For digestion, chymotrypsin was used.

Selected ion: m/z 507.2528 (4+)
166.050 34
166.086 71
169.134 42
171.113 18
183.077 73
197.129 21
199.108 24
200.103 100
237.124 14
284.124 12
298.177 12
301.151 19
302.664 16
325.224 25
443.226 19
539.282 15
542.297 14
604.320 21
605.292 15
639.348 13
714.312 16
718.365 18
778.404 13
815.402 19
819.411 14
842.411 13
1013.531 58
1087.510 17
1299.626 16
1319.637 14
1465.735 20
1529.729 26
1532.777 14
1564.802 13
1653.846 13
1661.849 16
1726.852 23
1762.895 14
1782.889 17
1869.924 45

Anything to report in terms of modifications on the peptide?
Yes, the peptide is modified: oxidation on M16.

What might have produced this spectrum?
AQTPVKQADGSTKDKM(ox)SAF (confidence 0.99)

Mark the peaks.
166.086 is y1, 237.124 is y2, 714.312 is y6, 842.411 is y7, 1087.510 is y10, 1529.729 is y14, 200.103 is b2, 301.151 is b3, 778.404 is b15++, 1465.735 is y14-CH4SO, 1564.802 is y15-CH4SO, 1661.849 is y16-CH4SO, 1762.895 is y17-CH4SO, 183.077 is b2-NH3, 284.124 is b3-NH3, 298.177 is int TPV, 325.224 is int PVK, 443.226 is int KQAD, 639.348 is int PVKQAD

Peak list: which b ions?
b2, b3 and b15.